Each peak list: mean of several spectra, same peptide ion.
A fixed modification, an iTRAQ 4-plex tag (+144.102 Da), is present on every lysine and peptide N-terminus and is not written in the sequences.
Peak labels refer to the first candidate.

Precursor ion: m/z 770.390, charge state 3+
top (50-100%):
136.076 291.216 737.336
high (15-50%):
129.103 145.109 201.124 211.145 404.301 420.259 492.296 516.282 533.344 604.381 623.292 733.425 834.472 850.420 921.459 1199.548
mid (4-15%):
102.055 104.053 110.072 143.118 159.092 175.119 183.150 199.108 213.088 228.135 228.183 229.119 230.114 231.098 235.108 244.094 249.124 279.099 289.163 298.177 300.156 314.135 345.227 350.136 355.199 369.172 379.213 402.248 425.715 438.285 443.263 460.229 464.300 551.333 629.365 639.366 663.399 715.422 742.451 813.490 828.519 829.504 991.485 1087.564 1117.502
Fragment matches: [(291.22, "y1 +K"), (420.26, "y2 +E"), (533.34, "y3 +L"), (604.38, "y4 +A"), (733.43, "y5 +E"), (834.47, "y6 +T"), (460.23, "b3 +NSN"), (623.29, "b4 +Y"), (737.34, "b5 +N"), (850.42, "b6 +I"), (921.46, "b7 +A"), (1199.55, "b9 +YD"), (402.25, "y2-H2O"), (201.12, "DL-CO internal"), (213.09, "TE-H2O internal"), (228.14, "NI internal"), (229.12, "DL internal"), (231.10, "TE internal"), (235.11, "AY internal"), (279.10, "YD internal"), (350.14, "AYD internal"), (102.06, "E immonium"), (136.08, "Y immonium"), (145.11, "cleaved tag")]
Leading candidate: NSNYNIAYDLYTEALEK [0.99]
Modifications: only the fixed ones | Elemental formula: C98[13C]6H157N23[15N]2O34 | Theoretical neutral mass: 2308.1467 Da | Matched intensity: 58% | Bonds covered: 12 of 16

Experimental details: Sample source (organism): Plasmodium falciparum. Tandem mass spectra were obtained by HCD.